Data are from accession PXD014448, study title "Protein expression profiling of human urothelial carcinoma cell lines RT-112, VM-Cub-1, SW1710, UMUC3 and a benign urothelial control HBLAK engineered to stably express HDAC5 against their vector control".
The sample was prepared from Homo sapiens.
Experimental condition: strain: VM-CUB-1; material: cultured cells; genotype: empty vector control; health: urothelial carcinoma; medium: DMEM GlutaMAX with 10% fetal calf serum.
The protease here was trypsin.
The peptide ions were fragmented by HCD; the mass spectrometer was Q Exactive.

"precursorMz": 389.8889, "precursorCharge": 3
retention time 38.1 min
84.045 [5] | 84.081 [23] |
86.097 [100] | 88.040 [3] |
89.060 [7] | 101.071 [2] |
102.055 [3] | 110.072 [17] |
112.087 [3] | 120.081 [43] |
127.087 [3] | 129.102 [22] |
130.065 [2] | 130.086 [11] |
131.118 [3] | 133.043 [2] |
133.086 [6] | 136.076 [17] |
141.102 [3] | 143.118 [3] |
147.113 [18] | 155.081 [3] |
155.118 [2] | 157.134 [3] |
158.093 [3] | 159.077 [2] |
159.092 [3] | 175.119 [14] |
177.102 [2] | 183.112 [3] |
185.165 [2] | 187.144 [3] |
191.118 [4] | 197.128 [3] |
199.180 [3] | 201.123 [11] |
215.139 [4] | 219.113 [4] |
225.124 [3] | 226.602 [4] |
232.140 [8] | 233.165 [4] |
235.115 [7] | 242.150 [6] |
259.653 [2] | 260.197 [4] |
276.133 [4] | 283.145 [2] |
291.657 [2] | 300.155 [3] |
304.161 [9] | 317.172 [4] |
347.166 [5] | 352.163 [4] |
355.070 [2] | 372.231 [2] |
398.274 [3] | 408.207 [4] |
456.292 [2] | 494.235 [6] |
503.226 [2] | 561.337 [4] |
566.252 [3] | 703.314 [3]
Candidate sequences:
1) KGIVYIFN(+0.98)GR [medium]
Measured neutral mass: 1166.645 Da
Annotated peaks:
immonium K-NH3	84.081
immonium L/I	86.097
immonium R-NH3	112.087
immonium F	120.081
immonium Y	136.076
b3-H2O^2+	141.102
y1-NH3	158.093
y1	175.119
y2	232.140
y5^2+	304.161
y3	347.166
b4	398.274
y4	494.235
b5	561.337